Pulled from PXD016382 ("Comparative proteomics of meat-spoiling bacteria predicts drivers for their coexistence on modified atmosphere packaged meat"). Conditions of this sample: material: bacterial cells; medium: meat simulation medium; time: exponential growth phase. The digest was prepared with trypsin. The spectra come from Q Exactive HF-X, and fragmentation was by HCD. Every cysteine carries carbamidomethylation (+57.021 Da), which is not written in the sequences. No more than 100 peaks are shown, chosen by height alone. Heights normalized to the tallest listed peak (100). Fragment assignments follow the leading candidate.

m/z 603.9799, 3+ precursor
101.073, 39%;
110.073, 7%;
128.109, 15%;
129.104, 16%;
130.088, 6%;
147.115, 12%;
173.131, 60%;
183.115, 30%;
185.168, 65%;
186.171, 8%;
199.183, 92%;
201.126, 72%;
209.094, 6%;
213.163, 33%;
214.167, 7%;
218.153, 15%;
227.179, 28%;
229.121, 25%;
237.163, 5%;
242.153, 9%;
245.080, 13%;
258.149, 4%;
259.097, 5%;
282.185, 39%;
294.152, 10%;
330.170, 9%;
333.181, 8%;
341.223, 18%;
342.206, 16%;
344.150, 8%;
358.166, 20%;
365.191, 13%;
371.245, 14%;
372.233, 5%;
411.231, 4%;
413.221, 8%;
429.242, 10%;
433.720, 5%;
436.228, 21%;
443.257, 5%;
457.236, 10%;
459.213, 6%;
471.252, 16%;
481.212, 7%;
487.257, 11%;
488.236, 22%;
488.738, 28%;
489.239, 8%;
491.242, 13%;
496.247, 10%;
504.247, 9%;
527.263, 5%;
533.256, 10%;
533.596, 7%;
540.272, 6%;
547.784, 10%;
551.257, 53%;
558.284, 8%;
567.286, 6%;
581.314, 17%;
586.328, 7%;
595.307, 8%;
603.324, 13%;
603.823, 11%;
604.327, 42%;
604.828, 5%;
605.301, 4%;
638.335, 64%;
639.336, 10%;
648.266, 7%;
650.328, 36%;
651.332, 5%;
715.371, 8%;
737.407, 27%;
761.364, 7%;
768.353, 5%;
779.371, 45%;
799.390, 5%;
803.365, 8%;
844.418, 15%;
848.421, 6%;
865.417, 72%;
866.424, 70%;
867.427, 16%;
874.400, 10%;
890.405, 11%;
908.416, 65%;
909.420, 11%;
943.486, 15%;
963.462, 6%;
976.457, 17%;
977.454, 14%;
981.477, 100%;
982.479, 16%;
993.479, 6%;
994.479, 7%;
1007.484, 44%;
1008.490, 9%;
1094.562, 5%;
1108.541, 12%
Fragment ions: 110.07 = imm. H; 185.17 = a2; 186.17 = a2 isotope; 213.16 = b2; 214.17 = b2 isotope; 371.25 = y3; 799.39 = y14++; 803.37 = y7; 874.40 = y8
Peptide matches: {"IVHTDEKIASDDDPVR": 0.90}
PTMs: none | Elemental formula: C76H124N22O29 | Precursor error: +15.1 ppm | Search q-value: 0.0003 | From protein: Phosphate acyltransferase (plsX, A0AAW8R9F9) | Species: Carnobacterium divergens | Measured neutral mass: 1808.918 Da | Residues the ladder does not order: I1-V2, H3-I8, S10-D13, P14-R16
Looks chimeric with: LIDEVGPAHEK/2 at m/z 604.33, with 147.12 = y1; 227.18 = b2; 342.21 = b3; 413.22 = y3; 471.25 = b4; 581.31 = y5; 638.34 = y6; 737.41 = y7; 981.48 = y9; 1094.56 = y10